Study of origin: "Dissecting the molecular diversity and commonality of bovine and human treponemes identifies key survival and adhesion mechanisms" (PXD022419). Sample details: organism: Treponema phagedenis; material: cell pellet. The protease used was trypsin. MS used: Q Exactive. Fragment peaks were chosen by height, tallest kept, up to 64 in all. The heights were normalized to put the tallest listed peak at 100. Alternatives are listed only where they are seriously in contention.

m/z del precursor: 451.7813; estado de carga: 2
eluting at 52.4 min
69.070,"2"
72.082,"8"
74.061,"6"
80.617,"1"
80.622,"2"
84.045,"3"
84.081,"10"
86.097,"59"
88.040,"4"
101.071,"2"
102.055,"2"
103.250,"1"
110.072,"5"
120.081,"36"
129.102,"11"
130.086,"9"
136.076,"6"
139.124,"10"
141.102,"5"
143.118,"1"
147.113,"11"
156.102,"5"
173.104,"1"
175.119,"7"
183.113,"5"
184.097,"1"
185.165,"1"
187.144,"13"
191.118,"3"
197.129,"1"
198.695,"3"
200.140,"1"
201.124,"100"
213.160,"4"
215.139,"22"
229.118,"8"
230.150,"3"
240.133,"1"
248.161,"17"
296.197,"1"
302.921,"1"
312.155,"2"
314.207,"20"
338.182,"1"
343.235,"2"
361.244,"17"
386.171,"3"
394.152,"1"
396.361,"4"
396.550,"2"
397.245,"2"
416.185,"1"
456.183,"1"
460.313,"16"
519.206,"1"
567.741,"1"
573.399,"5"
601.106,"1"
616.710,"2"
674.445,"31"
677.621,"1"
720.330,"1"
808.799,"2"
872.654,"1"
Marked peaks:
| m/z | ion |
|---|---|
| 147.113 | y1 +K |
| 248.161 | y2 +T |
| 361.244 | y3 +L |
| 460.313 | y4 +V |
| 573.399 | y5 +L |
| 674.445 | y6 +T |
| 229.118 | b2 +DI |
| 129.102 | y1-H2O |
| 130.086 | y1-NH3 |
| 230.150 | y2-H2O |
| 343.235 | y3-H2O |
| 312.155 | b3-H2O |
| 88.040 | a1 |
| 201.124 | a2 |
| 185.165 | int. LV-CO |
| 187.144 | int. IT-CO |
| 197.129 | int. IT-H2O |
| 213.160 | int. LV |
| 215.139 | int. IT |
| 296.197 | int. TLV-H2O |
| 314.207 | int. TLV |
| 72.082 | Imm-V |
| 74.061 | Imm-T |
| 84.081 | Imm-K-NH3 |
| 86.097 | Imm-L/I |
Peptide call: DITLVLTK
Assignment confidence: very strong, 99%
Other candidates: none found
Chemical formula: C41H75N9O13 | Monoisotopic mass: 901.5484 Da | Intensity explained: 74% | Backbone bonds with an ion: 6 of 7 | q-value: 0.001